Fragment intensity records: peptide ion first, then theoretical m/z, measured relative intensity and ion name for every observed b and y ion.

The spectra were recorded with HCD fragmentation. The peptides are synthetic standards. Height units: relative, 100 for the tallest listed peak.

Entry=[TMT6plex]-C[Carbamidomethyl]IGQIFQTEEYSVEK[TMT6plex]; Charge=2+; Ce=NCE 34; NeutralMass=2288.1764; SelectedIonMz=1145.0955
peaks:
{376.28, 81} (y1)
{390.20, 79} (b1)
{503.28, 41} (b2)
{505.32, 52} (y2)
{560.31, 27} (b3)
{604.39, 23} (y3)
{688.36, 100} (b4)
{691.42, 45} (y4)
{801.45, 67} (b5)
{854.48, 32} (y5)
{948.52, 37} (b6)
{983.52, 22} (y6)
{1076.58, 27} (b7)
{1112.57, 17} (y7)
{1177.62, 8} (b8)
{1213.61, 27} (y8)
{1306.67, 10} (b9)
{1341.67, 11} (y9)
{1435.71, 9} (b10)
{1488.74, 22} (y10)
{1598.77, 5} (b11)
{1601.83, 6} (y11)
{1786.91, 4} (y13)
END

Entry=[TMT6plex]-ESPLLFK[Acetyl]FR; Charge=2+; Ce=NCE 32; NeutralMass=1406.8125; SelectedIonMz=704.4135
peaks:
{175.12, 65} (y1)
{322.19, 9} (y2)
{359.21, 100} (b1)
{446.24, 68} (b2)
{481.79, 1} (y7^2)
{492.29, 7} (y3)
{525.31, 1} (y8^2)
{543.30, 2} (b3)
{543.82, 9} (b7^2)
{617.36, 1} (b8^2)
{639.36, 11} (y4)
{656.38, 23} (b4)
{752.45, 7} (y5)
{769.47, 29} (b5)
{865.53, 2} (y6)
{916.53, 17} (b6)
{962.58, 31} (y7)
{1049.61, 34} (y8)
{1086.64, 16} (b7)
{1233.71, 8} (b8)
END

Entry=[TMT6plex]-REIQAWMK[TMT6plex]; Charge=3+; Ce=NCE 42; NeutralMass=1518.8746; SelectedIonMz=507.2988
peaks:
{193.64, 13} (b1^2)
{258.16, 23} (b2^2)
{314.70, 6} (b3^2)
{376.28, 63} (y1)
{378.73, 40} (b4^2)
{386.27, 7} (b1)
{414.25, 15} (b5^2)
{507.32, 100} (y2)
{515.31, 8} (b2)
{572.81, 3} (b7^2)
{628.40, 12} (b3)
{693.40, 18} (y3)
{756.46, 13} (b4)
{764.43, 13} (y4)
{827.49, 11} (b5)
{892.49, 2} (y5)
{1005.58, 1} (y6)
{1013.57, 4} (b6)
END

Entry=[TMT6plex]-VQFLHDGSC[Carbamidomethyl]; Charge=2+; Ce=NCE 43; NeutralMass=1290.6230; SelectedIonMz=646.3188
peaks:
{179.05, 26} (y1)
{266.08, 7} (y2)
{329.24, 32} (b1)
{427.76, 3} (b5^2)
{438.13, 1} (y4)
{457.30, 100} (b2)
{485.27, 7} (b6^2)
{513.78, 2} (b7^2)
{575.19, 7} (y5)
{604.37, 97} (b3)
{717.45, 48} (b4)
END

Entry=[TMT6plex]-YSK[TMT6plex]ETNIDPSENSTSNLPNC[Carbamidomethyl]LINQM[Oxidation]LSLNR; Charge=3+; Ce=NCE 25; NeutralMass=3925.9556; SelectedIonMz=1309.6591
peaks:
{489.28, 7} (y4)
{705.39, 100} (b8^2)
{794.90, 14} (y13^2)
{991.50, 14} (y8)
{1104.58, 7} (y9)
{1113.55, 14} (b16^2)
{1170.09, 36} (b17^2)
{1409.77, 14} (b8)
{1588.79, 14} (y13)
{1589.79, 14} (b24^2)
END

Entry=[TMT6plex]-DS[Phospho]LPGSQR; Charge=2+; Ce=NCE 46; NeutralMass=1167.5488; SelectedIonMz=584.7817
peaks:
{175.12, 100} (y1)
{303.18, 12} (y2)
{345.20, 86} (b1)
{390.21, 6} (y3)
{447.23, 8} (y4)
{512.20, 5} (b2)
{544.28, 71} (y5)
{657.37, 22} (y6)
END

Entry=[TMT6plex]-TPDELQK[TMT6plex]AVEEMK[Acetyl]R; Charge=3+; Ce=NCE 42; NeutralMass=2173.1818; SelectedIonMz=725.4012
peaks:
{175.12, 77} (y1)
{331.22, 100} (b1)
{345.22, 8} (y2)
{476.26, 35} (y3)
{543.30, 49} (b3)
{605.31, 26} (y4)
{631.36, 4} (y8^2)
{635.87, 15} (b7^2)
{671.39, 19} (b8^2)
{672.34, 32} (b4)
{695.39, 7} (y9^2)
{720.93, 10} (b9^2)
{734.35, 13} (y5)
{751.93, 6} (y10^2)
{785.42, 21} (b5)
{816.45, 13} (y11^2)
{833.42, 16} (y6)
{849.97, 8} (b11^2)
{904.46, 27} (y7)
{913.48, 12} (b6)
{915.49, 6} (b12^2)
{922.49, 22} (y13^2)
{1261.71, 5} (y8)
END

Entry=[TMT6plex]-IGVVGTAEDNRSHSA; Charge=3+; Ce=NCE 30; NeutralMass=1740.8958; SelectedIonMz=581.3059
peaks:
{177.09, 63} (y2)
{314.15, 19} (y3)
{336.16, 37} (y6^2)
{343.25, 14} (b1)
{400.28, 12} (b2)
{493.72, 18} (y9^2)
{499.34, 100} (b3)
{598.41, 56} (b4)
{655.43, 73} (b5)
{671.37, 21} (b11^2)
{714.89, 65} (b12^2)
{756.48, 44} (b6)
{783.42, 63} (b13^2)
{786.35, 39} (y7)
{827.52, 21} (b7)
{915.39, 56} (y8)
{986.43, 26} (y9)
{1144.50, 20} (y11)
END

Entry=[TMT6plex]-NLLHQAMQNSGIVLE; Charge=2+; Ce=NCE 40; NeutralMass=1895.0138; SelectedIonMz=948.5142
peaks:
{148.06, 6} (y1)
{261.14, 8} (y2)
{344.21, 26} (b1)
{457.30, 59} (b2)
{519.29, 24} (b7^2)
{570.38, 100} (b3)
{583.32, 21} (b8^2)
{640.34, 14} (b9^2)
{683.86, 6} (b10^2)
{707.44, 64} (b4)
{712.37, 5} (b11^2)
{835.50, 36} (b5)
{906.54, 25} (b6)
{1037.58, 10} (b7)
{1165.63, 3} (b8)
END